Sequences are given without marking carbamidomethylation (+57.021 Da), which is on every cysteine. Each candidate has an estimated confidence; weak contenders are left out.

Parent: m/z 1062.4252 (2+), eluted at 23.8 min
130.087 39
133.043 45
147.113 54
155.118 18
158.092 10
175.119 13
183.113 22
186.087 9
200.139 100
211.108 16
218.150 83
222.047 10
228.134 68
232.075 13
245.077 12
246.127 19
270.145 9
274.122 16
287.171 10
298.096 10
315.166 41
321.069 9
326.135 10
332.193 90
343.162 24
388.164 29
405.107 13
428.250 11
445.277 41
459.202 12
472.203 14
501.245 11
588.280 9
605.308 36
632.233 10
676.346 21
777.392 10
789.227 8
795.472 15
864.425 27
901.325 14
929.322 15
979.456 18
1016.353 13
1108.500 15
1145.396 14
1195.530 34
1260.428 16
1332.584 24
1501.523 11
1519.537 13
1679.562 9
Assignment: NLDECCHSEDSTACLNAK, near certain, 99%
Formula: C81H130N26O35S3
Error: +0.2 ppm
Matched intensity: 90%
Bonds covered: 16 of 17
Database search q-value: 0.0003
Source protein: Vitamin D-binding protein (GC, F6T0P6)
Species: Equus caballus
Precursor neutral mass: 2122.836 Da
Residues the ladder does not order: N1-L2
Interpreted peaks:
200.139  a2
332.193  y3
218.150  y2
228.134  b2
147.113  y1
133.043  imm(C(cam))
445.277  y4
315.166  a3
130.087  y1-NH3
605.308  y5
1195.530  y11
388.164  int(CLN)
864.425  y8
343.162  b3
1332.584  y12
676.346  y6
246.127  int(CL-CO)
979.456  y9
274.122  int(CL)
211.108  b2-NH3
1260.428  b10
1108.500  y10
929.322  b7
472.203  b4
1145.396  b9
901.325  a7
1016.353  b8
232.075  int(AC)
405.107  int(DEC)
1519.537  b13
245.077  int(DE)
459.202  int(ACLN)
428.250  y4-NH3
1501.523  b13-H2O
298.096  int(CH)
158.092  int(NA-CO)
632.233  b5
326.135  b3-NH3
777.392  y7
588.280  y5-NH3
186.087  int(NA)
1679.562  b14
321.069  int(CC)

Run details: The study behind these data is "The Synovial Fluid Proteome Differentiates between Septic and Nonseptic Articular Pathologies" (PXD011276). This one is from Equus caballus. Recorded for this sample: material: synovial fluid; health: healthy; collection: post mortem, abattoir; extract: ProteoMiner low-abundance protein enrichment, on-bead tryptic digest. Enzyme: trypsin. The mass spectrometer used for acquisition was Q Exactive.